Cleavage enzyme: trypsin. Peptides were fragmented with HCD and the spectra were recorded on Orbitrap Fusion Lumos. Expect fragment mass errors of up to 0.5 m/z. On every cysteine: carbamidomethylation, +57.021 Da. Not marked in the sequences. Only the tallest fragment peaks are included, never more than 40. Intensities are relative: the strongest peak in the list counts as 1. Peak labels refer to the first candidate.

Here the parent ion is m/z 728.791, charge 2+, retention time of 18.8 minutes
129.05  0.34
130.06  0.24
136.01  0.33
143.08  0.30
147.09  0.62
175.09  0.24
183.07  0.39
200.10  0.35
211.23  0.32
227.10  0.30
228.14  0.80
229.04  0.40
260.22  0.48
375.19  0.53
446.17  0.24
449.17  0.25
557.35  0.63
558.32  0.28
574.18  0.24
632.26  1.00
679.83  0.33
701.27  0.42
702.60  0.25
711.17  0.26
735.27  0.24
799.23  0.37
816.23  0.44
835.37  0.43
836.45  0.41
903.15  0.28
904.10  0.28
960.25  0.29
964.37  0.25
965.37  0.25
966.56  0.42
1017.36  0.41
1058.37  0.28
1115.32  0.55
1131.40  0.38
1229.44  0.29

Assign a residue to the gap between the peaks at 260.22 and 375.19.
The separation is 114.97, consistent with aspartate (D) at residue mass 115.03.

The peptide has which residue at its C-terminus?
K, lysine.

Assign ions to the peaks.
129.05 [y1-H2O], 147.09 [y1], 200.10 [a2], 228.14 [b2], 260.22 [y2], 375.19 [y3], 632.26 [y5], 679.83 [precursor-H3PO4++], 701.27 [y6-H3PO4], 799.23 [y6], 816.23 [y7-H3PO4], 960.25 [y9-H3PO4], 1017.36 [y10-H3PO4], 1058.37 [y9], 1115.32 [y10], 1131.40 [y11-H3PO4], 1229.44 [y11]

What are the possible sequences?
LNNGGSDS(ph)PCDLK
Estimated probability: 98%

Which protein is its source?
Rab11 family-interacting protein 2 (RAB11FIP2, Q7L804, Homo sapiens), residues 375 to 387.

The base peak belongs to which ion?
It is y5 at m/z 632.26: the last 5 residues (PCDLK), charge 1+.

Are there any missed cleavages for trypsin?
No, none.